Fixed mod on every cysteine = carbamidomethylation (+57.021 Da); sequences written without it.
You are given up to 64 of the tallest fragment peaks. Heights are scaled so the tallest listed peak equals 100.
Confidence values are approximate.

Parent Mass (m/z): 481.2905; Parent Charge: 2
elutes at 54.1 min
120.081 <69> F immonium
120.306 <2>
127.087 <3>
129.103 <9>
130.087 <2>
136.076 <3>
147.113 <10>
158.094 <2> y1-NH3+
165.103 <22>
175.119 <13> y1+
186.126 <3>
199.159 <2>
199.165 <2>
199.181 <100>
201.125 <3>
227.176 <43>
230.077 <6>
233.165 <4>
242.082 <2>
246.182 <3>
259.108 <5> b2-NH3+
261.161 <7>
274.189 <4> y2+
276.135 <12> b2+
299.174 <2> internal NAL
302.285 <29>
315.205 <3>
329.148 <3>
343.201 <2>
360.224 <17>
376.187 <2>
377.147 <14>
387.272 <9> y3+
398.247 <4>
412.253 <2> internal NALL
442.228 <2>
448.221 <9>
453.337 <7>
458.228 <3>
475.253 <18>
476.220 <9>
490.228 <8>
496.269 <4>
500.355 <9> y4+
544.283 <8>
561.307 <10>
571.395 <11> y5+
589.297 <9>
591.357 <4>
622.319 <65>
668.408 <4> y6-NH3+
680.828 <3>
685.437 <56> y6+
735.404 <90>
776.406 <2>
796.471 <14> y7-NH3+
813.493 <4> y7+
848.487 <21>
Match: FQNALLVR picked at isotope +1
Reliability: high, 90%
Modified residues: none | Theoretical neutral mass: 959.5553 Da | Backbone bonds with an ion: 7 of 7 | Precursor neutral mass: 960.566 Da (M+1 peak)

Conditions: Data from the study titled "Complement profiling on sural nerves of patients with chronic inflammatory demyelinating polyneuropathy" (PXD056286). The material is from Homo sapiens. Experimental condition: material: sural nerve. Digest: trypsin. MS2 spectra: HCD, acquired on Q Exactive HF.